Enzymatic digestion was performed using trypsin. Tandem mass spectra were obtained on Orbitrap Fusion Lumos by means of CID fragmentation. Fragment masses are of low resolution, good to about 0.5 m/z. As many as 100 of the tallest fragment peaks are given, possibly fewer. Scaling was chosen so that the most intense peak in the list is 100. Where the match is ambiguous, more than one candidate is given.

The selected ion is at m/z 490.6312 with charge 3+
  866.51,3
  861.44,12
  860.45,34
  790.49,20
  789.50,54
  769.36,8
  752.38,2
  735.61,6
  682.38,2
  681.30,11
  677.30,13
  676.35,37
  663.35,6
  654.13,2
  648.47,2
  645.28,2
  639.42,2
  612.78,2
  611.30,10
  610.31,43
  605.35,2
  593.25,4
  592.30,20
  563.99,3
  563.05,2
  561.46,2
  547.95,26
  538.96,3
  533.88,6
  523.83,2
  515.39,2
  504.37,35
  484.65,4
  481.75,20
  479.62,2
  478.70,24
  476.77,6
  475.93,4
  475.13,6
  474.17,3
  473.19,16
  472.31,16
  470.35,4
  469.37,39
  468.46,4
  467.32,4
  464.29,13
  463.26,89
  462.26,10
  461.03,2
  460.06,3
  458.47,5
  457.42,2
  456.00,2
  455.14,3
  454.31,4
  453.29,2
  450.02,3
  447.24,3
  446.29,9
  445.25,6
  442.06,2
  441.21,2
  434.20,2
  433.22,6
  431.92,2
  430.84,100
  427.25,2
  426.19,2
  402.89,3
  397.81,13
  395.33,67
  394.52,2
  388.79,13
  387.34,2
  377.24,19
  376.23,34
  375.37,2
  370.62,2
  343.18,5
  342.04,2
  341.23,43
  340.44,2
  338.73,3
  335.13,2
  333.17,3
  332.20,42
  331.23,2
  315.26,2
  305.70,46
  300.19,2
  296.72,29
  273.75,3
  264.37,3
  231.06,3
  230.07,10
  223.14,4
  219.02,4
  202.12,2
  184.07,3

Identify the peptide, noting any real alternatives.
{"[+229.1629]-YLGLLAM[+15.9949]SK[+229.1629]": "99%"}

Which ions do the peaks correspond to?
b6^2 430.84
y2 463.26
b5^2 395.33
b5 789.50
y3^2 305.70
y4^2 341.23
y3 610.31
b4 676.35
b7^2 504.37
y1 376.23
b6 860.45
b8^2 547.95
y3-H2O 592.30
b5 13C 790.49
y5-H2O^2 388.79
y5^2 397.81
b4 13C 677.30
y2 13C 464.29
b6 13C 861.44
y4 681.30
y3 13C 611.30
y2-NH3 446.29
y6^2 454.31
y2-NH3 13C 447.24
y4 13C 682.38

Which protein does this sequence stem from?
AP-3 complex subunit delta-1 (Ap3d1, O54774), residues 321 to 329.

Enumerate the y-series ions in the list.
y1, y2, y3, y4, y5 and y6.

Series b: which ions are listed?
b4, b5, b6, b7 and b8.